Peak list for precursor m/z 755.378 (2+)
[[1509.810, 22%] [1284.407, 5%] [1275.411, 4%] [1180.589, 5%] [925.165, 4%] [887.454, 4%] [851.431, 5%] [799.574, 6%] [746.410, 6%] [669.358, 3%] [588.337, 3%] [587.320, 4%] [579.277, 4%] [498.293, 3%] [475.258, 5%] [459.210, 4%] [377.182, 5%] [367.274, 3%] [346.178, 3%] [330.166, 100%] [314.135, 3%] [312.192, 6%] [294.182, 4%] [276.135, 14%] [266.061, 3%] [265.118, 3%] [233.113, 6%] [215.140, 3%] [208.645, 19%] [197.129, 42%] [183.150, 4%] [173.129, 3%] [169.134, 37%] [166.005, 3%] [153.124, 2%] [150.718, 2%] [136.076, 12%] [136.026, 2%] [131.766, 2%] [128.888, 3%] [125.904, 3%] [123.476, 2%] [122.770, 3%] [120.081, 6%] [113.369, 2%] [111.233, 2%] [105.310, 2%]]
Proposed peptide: FQTPITYLSEPVD 99%
Modifications: none
Molecular formula: C70H104N14O23
Calculated monoisotopic mass: 1508.7399 Da
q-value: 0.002
Source protein: Transcription elongation factor 1 homolog (ELOF1, P60002)
Residues: 57-69
Species: Homo sapiens
Labelled peaks:
- 120.081: imm F
- 136.076: imm Y
- 169.134: int. PV-CO
- 197.129: int. PV
- 215.140: int. IT
- 233.113: y2+
- 265.118: int. TY
- 276.135: b2+
- 294.182: int. TPI-H2O
- 312.192: int. TPI
- 314.135: int. SEP
- 330.166: y3+
- 377.182: b3+
- 459.210: y4+
- 475.258: int. PITY
- 587.320: b5+
- 588.337: int. PITYL
- 851.431: b7+
- 1180.589: b10+

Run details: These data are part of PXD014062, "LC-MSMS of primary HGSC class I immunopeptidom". Organism(s): Homo sapiens. Measurement was carried out with no protease digestion. Data acquired on Q Exactive HF.